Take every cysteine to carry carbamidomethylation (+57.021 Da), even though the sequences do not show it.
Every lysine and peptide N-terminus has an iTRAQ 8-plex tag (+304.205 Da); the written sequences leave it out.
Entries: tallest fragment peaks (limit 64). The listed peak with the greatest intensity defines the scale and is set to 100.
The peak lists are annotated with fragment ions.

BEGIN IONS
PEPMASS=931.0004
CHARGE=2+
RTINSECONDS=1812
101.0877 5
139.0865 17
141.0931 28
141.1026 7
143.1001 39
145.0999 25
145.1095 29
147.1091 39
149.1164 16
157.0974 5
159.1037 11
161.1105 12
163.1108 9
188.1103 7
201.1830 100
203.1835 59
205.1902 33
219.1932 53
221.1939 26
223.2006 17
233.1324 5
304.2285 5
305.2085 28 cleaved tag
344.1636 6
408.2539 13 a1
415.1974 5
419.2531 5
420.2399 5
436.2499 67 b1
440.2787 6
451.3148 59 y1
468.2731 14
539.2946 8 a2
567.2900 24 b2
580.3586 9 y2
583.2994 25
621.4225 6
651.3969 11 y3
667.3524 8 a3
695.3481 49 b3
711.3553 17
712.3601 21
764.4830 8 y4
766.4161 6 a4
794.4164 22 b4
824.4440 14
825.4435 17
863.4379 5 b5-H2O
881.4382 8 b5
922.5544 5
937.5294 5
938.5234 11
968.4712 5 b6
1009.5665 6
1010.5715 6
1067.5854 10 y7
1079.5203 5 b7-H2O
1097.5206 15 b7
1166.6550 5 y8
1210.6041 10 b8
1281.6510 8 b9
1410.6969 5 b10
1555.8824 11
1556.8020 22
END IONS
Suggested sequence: MMQVSSELAEK (very high, 99%)
PTMs: only the fixed ones
Precursor error: -4.5 ppm
Share of listed intensity explained: 34%
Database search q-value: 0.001
Protein match: Nucleoside diphosphate kinase (ndk, B0JHT4)
Protein positions: 37-47
Organism: Microcystis aeruginosa
Order not fixed by the main ion series: none

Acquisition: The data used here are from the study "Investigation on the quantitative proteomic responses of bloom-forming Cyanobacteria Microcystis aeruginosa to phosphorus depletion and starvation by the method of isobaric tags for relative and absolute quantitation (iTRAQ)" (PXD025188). Source species: Microcystis aeruginosa. Recorded for this sample: strain: FACHB-905; material: cells; medium: BG-11 with varied phosphorus; time: 7 days; mixed conditions: phosphorus 5.4 mg/L (2 replicates), 0.054 mg/L (3 replicates), 0 mg/L (3 replicates); fraction: SCX fraction 6. The proteins had been digested by trypsin. Spectra were recorded on Q Exactive HF using HCD fragmentation.